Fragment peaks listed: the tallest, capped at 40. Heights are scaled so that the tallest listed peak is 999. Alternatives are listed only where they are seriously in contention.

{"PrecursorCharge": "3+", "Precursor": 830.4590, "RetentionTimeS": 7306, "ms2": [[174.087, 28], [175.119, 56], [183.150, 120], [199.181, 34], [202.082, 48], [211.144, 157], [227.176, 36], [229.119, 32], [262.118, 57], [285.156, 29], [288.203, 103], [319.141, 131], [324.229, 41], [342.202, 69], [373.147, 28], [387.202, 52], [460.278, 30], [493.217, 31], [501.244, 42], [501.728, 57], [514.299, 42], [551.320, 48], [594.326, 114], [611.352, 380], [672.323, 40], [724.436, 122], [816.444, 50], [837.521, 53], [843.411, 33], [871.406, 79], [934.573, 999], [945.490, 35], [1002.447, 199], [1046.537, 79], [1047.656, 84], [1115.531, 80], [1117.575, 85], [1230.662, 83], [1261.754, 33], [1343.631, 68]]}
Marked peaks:
174.087 → a(2)+
175.119 → y(1)+
183.150 → int(LP-CO)
199.181 → int(IL-CO)
202.082 → b(2)+
211.144 → int(LP)
227.176 → int(IL)
229.119 → int(LD)
288.203 → y(2)+
324.229 → int(LPI)
342.202 → int(ILD)
373.147 → b(4)+
387.202 → int(SGNK)
493.217 → b(9)-NH3++
501.244 → b(5)+
501.728 → b(9)++
514.299 → y(4)+
594.326 → y(5)-NH3+
611.352 → y(5)+
672.323 → b(12)++
724.436 → y(6)+
837.521 → y(7)+
843.411 → a(8)+
871.406 → b(8)+
934.573 → y(8)+
1002.447 → b(9)+
1047.656 → y(9)+
1115.531 → b(10)+
1261.754 → y(11)+
1343.631 → b(12)+
Plausible peptides:
1. NSGNKPSWMILDVLPIIPPEIR | 0.99
PTMs: none | Formula: C114H185N29O31S | Error: +1.6 ppm | Matched intensity: 84% | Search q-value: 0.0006

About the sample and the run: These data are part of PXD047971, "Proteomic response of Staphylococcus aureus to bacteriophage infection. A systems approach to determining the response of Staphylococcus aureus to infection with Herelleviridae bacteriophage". Derived from Staphylococcus aureus. Recorded for this sample: strain: SA191REV (sequence type 239); material: cells; medium: LB. Digested with trypsin. The peptides were measured on Q Exactive HF.